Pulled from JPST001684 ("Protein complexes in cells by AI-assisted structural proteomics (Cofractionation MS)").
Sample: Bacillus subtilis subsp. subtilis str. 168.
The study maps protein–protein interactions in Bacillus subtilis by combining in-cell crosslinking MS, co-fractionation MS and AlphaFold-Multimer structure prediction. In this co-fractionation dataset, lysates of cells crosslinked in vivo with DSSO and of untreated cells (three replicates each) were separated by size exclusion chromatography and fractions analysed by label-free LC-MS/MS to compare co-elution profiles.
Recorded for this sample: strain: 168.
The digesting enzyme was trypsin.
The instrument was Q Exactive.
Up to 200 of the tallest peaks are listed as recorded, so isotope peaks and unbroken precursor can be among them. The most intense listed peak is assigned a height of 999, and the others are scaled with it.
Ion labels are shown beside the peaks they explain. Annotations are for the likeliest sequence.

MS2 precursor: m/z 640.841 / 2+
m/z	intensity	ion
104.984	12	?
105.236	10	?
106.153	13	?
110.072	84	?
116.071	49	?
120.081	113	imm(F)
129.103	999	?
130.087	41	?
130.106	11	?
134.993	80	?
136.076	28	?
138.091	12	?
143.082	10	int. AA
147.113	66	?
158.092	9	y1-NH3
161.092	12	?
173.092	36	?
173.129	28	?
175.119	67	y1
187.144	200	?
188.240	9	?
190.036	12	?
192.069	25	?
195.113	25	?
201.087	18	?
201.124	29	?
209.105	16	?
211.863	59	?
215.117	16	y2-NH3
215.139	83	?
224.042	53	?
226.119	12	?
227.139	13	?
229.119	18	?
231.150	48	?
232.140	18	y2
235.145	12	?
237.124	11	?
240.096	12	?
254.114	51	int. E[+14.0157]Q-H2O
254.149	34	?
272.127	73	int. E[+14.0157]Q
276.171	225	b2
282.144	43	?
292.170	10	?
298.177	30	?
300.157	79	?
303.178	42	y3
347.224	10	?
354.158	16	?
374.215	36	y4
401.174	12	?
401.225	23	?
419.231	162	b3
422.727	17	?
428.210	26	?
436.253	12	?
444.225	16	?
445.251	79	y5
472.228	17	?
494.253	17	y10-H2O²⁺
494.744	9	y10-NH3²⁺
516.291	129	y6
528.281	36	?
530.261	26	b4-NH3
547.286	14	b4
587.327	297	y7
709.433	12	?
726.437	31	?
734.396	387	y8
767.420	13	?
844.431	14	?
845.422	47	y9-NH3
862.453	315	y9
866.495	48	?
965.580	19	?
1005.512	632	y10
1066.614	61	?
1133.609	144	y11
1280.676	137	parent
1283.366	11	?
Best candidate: FKE[+14.0157]QFAAAAAGR (0.90)
Modifications: methylation on E3; Formula: C58H89N17O16; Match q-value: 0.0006; Taxon: Bacillus subtilis